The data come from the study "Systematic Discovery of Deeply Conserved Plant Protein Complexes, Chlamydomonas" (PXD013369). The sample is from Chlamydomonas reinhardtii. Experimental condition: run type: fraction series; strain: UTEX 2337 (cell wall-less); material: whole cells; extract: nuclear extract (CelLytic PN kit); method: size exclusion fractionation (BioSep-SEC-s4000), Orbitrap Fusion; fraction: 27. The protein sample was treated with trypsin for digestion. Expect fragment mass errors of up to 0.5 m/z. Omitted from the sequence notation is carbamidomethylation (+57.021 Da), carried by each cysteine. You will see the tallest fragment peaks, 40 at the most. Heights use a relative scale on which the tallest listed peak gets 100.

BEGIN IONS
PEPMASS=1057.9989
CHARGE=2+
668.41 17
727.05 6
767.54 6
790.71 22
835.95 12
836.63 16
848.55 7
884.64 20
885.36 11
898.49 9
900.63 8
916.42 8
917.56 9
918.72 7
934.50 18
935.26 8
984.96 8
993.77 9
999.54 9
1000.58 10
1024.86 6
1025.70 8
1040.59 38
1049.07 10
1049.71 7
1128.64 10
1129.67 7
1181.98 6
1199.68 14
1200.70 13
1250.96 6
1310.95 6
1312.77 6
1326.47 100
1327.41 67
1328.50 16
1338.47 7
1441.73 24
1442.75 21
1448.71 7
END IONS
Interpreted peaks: 668.41 y5, 767.54 y6, 835.95 y14(2+), 898.49 y7 or b8-H2O, 900.63 y15(2+), 916.42 b8, 993.77 y17(2+), 999.54 y8, 1049.07 p-H2O(2+), 1128.64 y9, 1129.67 y9 iso1, 1199.68 y10, 1441.73 y12, 1442.75 y12 iso1
Best hit: ESVETKNQAETMVYQTEK (very high)
PTMs: none
Monoisotopic mass: 2113.9838 Da
Error: -0.2 ppm
Bond coverage: 9 of 17
Neutral mass: 2113.983 Da
Stretches of unproven order: S2-V3, T5-K6, N7-Q8, T11-M12, Y14-K18